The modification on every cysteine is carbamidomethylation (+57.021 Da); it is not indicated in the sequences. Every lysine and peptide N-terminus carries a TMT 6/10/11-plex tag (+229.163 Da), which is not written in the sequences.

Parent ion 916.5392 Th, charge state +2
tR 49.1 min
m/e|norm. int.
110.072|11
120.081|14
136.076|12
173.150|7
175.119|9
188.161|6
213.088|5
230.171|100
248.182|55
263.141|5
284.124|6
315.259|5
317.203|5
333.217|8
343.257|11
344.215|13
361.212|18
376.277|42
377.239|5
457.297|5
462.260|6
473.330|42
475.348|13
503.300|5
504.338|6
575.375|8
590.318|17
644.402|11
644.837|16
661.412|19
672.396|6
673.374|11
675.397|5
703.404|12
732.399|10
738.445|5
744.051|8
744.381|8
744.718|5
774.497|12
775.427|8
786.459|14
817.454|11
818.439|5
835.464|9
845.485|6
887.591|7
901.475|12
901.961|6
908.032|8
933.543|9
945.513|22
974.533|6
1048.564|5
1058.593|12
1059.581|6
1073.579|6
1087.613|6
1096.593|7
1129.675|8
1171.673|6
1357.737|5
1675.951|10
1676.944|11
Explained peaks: 376.277 y1; 475.348 y2; 661.412 y4; 774.497 y5; 887.591 y6; 1129.675 y8; 361.212 b1; 462.260 b2; 590.318 b3; 703.404 b4; 817.454 b5; 945.513 b6; 1058.593 b7; 1171.673 b8; 1357.737 b10; 333.217 a1; 908.032 precursor-NH3^2+; 230.171 tag ion
Assignment: MTQLNQLLGEVK - 99%
Modified residues: only the fixed ones
Calculated monoisotopic mass: 1831.0643 Da
Share of listed intensity explained: 42%
Bond coverage: 10 of 11
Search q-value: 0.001
Source protein: Thrombospondin-4 (THBS4, P35443)
Protein positions: 227-238
Observed mass: 1831.064 Da
Cleavage: one end was not made by the enzyme

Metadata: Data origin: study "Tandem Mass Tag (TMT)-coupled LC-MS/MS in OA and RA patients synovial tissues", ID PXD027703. Origin (species): Homo sapiens. The sample: run type: fraction series; material: synovial tissue; mixed groups: rheumatoid arthritis pools and osteoarthritis pools; extract: high pH reversed-phase peptide fraction. Enzyme used for proteolysis: trypsin. Spectra were recorded on Q Exactive using HCD fragmentation.